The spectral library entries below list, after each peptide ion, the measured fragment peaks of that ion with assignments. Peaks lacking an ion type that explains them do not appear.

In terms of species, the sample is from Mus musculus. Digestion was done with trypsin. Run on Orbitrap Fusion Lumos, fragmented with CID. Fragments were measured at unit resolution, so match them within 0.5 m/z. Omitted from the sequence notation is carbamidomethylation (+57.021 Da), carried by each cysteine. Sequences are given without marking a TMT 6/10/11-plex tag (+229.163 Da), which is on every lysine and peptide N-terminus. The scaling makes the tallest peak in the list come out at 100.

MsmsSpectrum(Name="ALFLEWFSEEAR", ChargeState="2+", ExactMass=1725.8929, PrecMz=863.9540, ions=[(301.25,17,"b1"),(414.27,32,"b2"),(561.29,54,"b3"),(591.13,15,"y5"),(674.35,46,"b4"),(738.31,15,"y6"),(803.30,100,"b5"),(854.97,73,"prec-H2O^2"),(924.29,100,"y7"),(989.53,54,"b6"),(1053.47,59,"y8"),(1136.55,25,"b7"),(1166.41,46,"y9"),(1167.45,15,"y9 13C"),(1313.56,63,"y10"),(1352.62,15,"b9"),(1426.68,54,"y11"),(1481.80,70,"b10"),(1552.79,21,"b11")])
Confidence: 99%